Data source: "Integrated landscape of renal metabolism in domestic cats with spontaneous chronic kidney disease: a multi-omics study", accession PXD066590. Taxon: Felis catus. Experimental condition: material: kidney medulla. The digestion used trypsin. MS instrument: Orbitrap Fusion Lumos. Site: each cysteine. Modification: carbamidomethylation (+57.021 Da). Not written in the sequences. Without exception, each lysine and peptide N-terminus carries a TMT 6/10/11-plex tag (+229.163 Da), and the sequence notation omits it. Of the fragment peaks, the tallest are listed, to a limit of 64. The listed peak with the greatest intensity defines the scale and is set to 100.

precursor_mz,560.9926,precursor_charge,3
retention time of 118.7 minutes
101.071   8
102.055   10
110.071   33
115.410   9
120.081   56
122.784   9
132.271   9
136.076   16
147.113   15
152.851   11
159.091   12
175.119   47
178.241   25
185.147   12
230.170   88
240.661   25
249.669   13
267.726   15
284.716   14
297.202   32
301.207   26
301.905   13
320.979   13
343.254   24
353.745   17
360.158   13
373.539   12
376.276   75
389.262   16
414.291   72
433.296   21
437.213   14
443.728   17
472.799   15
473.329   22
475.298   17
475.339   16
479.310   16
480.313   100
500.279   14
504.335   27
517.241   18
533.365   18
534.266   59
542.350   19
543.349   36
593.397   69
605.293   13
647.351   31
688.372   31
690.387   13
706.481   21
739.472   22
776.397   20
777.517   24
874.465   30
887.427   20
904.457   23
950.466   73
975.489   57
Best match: LHLIAQELPFDR, 99%
Monoisotopic mass: 1679.9562 Da; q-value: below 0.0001; Protein: Exocyst complex component 5 (EXOC5, A0ABI7Y8L7); Taxon: Felis catus; Measured neutral mass: 1679.956 Da; Residues the ladder does not order: F10-D11
Peak assignments:
* 101.071 = imm(Q)
* 102.055 = imm(E)
* 110.071 = imm(H)
* 120.081 = imm(F)
* 175.119 = y1
* 230.170 = cleaved tag
* 240.661 = b2^2
* 297.202 = b3^2
* 343.254 = b1
* 353.745 = b4^2
* 360.158 = int(PFD)
* 389.262 = b5^2
* 437.213 = y3
* 443.728 = y7-H2O^2
* 480.313 = b2
* 517.241 = y4-NH3
* 534.266 = y4
* 593.397 = b3
* 647.351 = y5
* 706.481 = b4
* 776.397 = y6
* 777.517 = b5
* 887.427 = y7-NH3
* 904.457 = y7
* 975.489 = y8